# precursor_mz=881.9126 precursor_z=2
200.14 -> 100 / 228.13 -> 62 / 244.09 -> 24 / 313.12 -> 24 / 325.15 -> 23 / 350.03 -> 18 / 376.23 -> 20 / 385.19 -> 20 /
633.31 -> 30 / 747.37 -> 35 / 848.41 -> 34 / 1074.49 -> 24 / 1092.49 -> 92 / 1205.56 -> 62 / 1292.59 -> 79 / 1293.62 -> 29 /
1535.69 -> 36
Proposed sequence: NLNESIDETNEQQTK
ID confidence: very high
Modifications: none
Molecular formula: C70H115N21O32
Theoretical neutral mass: 1761.8017 Da
Matched intensity: 84%
Cleavages seen: 8 of 14
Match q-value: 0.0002
Measured neutral mass: 1761.811 Da
Stretches of unproven order: N1-L2, N3-E4, D7-E8, E11-Q12, Q13-K15
Fragment assignments:
a2: 200.14
b2: 228.13
internal NE: 244.09
b3-NH3: 325.15
y3: 376.23
y5: 633.31
y6: 747.37
y7: 848.41
y9: 1092.49
y10: 1205.56
y11: 1292.59
y13: 1535.69

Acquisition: The peptides come from proteins digested with trypsin. The spectra were recorded with HCD fragmentation.